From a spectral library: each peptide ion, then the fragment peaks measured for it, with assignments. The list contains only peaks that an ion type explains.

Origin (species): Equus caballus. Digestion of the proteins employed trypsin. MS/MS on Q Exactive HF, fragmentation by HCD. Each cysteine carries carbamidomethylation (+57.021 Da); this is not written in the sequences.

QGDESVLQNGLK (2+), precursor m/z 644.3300
147.113 22 y1
158.092 6 a2
168.077 6 b2-H2O
169.061 7 b2-NH3
186.088 10 b2
245.078 17 int(DE)
260.198 13 y2
283.105 14 b3-H2O
284.087 33 b3-NH3
301.114 6 b3
314.097 11 int(DES-H2O)
317.219 16 y3
332.110 6 int(DES)
412.147 9 b4-H2O
413.133 15 b4-NH3
431.261 31 y4
500.163 13 b5-NH3
542.295 20 y5-NH3
559.322 30 y5
598.246 9 b6-H2O
635.326 100 parent-H2O^2
655.383 7 y6-NH3
672.404 87 y6
711.335 7 b7-H2O
771.472 35 y7
858.503 50 y8
969.539 7 y9-H2O
987.545 13 y9
1010.464 9 b10-H2O
1102.567 16 y10
1123.529 8 b11-H2O
1159.598 18 y11
Confidence in the match: high, 99%

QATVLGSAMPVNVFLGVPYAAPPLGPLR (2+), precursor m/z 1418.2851
200.104 7 b2
254.149 4 int(GVP)
283.140 8 b3-H2O
301.151 6 b3
311.171 6 int(PVN)
382.205 11 b4-H2O
383.192 11 b4-NH3
385.252 6 y3
400.220 7 b4
410.241 7 int(PVNV)
442.278 7 y4
495.292 5 b5-H2O
496.280 9 b5-NH3
513.306 6 b5
552.316 4 b6-H2O
553.299 9 b6-NH3
557.309 5 int(PVNVF)
639.349 5 b7-H2O
652.417 5 y6
710.385 20 b8-H2O
728.401 13 b8
732.442 8 y7-NH3
749.468 65 y7
820.505 12 y8
841.425 13 b9-H2O
859.436 10 b9
891.545 6 y9
1151.658 100 y11
1250.719 8 y12
1307.748 33 y13
1409.785 6 parent-NH3^2
1420.833 14 y14
1567.900 29 y15
1666.956 11 y16
1781.022 12 y17
1977.139 76 y19
2108.184 15 y20
2266.260 5 y22
2323.271 10 y23
2436.349 4 y24
Confidence in the match: high, 99%